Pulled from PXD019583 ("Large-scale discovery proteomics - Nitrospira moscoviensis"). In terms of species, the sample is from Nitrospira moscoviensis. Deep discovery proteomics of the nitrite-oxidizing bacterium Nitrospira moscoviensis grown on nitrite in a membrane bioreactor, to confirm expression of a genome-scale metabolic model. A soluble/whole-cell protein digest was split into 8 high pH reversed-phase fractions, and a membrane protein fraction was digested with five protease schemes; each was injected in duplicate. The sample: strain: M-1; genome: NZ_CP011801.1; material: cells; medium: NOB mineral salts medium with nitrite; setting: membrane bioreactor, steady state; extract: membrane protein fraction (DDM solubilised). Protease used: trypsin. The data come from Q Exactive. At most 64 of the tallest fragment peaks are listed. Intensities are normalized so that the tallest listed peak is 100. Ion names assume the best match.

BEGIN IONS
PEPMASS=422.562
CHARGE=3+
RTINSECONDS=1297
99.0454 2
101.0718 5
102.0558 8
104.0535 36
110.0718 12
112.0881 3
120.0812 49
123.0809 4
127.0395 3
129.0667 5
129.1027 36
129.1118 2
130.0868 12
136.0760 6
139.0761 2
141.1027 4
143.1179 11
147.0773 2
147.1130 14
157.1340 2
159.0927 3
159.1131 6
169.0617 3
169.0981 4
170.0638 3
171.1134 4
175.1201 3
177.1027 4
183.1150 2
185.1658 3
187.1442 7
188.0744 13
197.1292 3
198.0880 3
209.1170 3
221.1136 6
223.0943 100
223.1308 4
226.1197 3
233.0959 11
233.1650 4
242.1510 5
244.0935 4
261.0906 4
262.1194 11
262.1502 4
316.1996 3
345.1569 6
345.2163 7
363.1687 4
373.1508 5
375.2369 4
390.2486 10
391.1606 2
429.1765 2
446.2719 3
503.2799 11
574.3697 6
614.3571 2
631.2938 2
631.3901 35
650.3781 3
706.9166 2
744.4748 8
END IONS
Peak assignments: {"147.1130": "y1 +K", "390.2486": "y3 +SR", "574.3697": "y5 +AL", "631.3901": "y6 +G", "316.1996": "y6^2+", "744.4748": "y7 +L", "446.2719": "y8^2+ +F", "261.0906": "b2 +ME", "129.1027": "y1-H2O", "130.0868": "y1-NH3", "614.3571": "y6-NH3", "233.0959": "a2", "242.1510": "internal LGA", "244.0935": "internal EGG", "262.1194": "internal GGF", "391.1606": "internal EGGF", "102.0558": "imm. E", "104.0535": "imm. M", "112.0881": "imm. R-NH3", "120.0812": "imm. F"}
Possible identities:
1. MEGGFLGALSRK: confident, 99%
PTMs: none; Elemental formula: C55H92N16O16S; Share of listed intensity explained: 48%; Organism: Nitrospira moscoviensis; Observed mass: 1264.664 Da; Order not shown by the fragments: M1-E2, A8-L9, S10-R11